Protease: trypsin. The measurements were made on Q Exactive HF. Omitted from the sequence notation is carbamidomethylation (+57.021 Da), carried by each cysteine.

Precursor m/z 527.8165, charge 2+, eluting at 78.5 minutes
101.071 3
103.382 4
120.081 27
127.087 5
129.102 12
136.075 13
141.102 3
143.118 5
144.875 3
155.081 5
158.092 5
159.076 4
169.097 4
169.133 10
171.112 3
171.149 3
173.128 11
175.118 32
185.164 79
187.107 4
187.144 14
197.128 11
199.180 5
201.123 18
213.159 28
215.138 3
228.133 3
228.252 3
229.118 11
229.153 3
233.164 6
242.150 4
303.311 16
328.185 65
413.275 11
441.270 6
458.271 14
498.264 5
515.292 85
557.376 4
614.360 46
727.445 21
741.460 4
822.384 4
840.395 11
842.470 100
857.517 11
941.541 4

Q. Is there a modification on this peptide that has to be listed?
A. Negative.

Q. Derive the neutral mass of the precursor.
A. In daltons, 1053.618, from (m/z − 1.00728) × 2.

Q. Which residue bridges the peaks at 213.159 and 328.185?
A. The peaks are 115.026 apart, matching aspartate (D) with residue mass 115.027.

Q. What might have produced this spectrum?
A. LVDLVGPVSR [99%]

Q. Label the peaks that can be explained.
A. 127.087 is internal-GP-CO, 155.081 is internal-GP, 158.092 is y1-NH3, 169.097 is internal-VS-H2O, 169.133 is internal-PV-CO, 175.118 is y1, 185.164 is a2, 187.107 is internal-VS, 197.128 is internal-PV, 201.123 is internal-DL-CO, 213.159 is b2, 229.118 is internal-DL, 328.185 is b3, 413.275 is a4, 441.270 is b4, 458.271 is y4, 498.264 is y5-NH3, 515.292 is y5, 614.360 is y6, 727.445 is y7, 842.470 is y8, 941.541 is y9

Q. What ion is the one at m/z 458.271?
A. Peak at m/z 458.271, assigned y4: the last 4 residues (PVSR), charge 1+.

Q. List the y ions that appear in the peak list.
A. y1, y4, y5, y6, y7, y8 and y9.

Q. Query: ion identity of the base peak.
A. m/z 842.470 represents y8, namely the last 8 residues (DLVGPVSR), charge 1+.